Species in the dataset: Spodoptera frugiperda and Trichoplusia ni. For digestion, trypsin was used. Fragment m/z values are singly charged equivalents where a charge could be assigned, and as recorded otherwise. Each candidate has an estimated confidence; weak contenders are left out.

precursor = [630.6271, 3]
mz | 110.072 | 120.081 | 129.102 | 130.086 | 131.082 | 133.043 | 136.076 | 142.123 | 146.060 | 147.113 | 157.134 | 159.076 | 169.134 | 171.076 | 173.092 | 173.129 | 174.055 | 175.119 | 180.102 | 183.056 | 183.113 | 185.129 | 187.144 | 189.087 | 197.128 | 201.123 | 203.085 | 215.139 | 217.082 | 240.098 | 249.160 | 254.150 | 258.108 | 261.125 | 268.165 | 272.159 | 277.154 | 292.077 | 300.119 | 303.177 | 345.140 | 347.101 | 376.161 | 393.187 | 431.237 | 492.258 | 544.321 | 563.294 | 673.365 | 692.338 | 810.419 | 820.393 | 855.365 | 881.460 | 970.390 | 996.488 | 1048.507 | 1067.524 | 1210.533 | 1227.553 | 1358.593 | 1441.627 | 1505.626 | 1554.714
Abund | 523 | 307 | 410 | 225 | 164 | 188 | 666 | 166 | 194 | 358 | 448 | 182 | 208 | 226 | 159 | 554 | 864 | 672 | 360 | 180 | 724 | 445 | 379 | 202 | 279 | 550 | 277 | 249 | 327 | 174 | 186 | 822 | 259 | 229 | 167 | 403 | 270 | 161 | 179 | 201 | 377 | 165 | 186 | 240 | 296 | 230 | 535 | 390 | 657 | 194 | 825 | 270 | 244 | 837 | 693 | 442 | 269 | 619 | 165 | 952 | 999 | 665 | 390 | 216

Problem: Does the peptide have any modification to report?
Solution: Yes; oxidation on M5 and carbamidomethylation on C7.

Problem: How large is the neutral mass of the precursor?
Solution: Neutral mass = 3 × (m/z − 1.00728) = 1888.859 Da.

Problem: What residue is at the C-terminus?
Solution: R, arginine.

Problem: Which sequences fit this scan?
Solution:
1. LSALM(+15.99)MC(+57.02)ADAHELQQR (confidence 0.90)
2. LSALMM(+15.99)C(+57.02)ADAHELQQR (confidence 0.10)

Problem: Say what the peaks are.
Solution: 175.119 y1 | 303.177 y2 | 431.237 y3 | 544.321 y4 | 673.365 y5 | 810.419 y6 | 881.460 y7 | 996.488 y8 | 1067.524 y9 | 1227.553 y10 | 1358.593 y11 | 1505.626 y12 | 201.123 b2 | 272.159 b3 | 1210.533 y10-NH3 | 1554.714 y13-CH4SO | 183.113 b2-H2O | 254.150 b3-H2O | 1441.627 b13-H2O | 173.129 a2 | 131.082 internal SA-CO | 157.134 internal AL-CO | 159.076 internal SA | 185.129 internal AL | 258.108 internal ADA | 261.125 internal LM(+15.99) | 292.077 internal MC(+57.02) | 347.101 internal C(+57.02)AD | 110.072 imm H | 133.043 imm C(cam)

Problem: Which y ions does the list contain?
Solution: y1, y2, y3, y4, y5, y6, y7, y8, y9, y10, y11 and y12.